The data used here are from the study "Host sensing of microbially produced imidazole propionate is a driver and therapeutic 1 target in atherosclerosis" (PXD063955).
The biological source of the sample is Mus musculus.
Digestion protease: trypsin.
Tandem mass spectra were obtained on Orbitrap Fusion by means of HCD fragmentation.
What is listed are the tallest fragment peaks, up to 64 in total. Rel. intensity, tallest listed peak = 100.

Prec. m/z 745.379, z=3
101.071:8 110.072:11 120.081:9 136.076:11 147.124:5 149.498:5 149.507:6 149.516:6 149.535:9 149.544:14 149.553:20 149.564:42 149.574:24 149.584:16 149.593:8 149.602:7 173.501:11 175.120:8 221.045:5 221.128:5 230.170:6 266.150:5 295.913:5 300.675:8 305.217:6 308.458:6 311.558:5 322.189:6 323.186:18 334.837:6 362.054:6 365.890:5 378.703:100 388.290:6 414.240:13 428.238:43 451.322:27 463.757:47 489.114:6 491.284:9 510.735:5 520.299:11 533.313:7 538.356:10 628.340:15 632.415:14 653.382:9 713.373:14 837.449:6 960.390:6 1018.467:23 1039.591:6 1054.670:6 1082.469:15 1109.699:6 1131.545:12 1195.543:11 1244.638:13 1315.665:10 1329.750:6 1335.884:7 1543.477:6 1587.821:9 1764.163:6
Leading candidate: (tmtpro)-EGHQVALLSGEMM(ox)VEQR 55%; alternatively (tmtpro)-EGHQVALLSGEM(ox)MVEQR 45%
The fragments leave the site open.
Neutral mass: 2233.115 Da
Ion assignments under the best match: 101.07 -> Q immonium; 110.07 -> H immonium; 175.12 -> y1; 266.15 -> y4²⁺; 305.22 -> intact tag; 378.70 -> b4²⁺; 428.24 -> b5²⁺; 463.76 -> b6²⁺; 491.28 -> b2; 520.30 -> b7²⁺; 628.34 -> b3; 1018.47 -> y9-CH4SO; 1039.59 -> b7; 1082.47 -> y9; 1131.55 -> y10-CH4SO; 1195.54 -> y10; 1244.64 -> y11-CH4SO; 1315.67 -> y12-CH4SO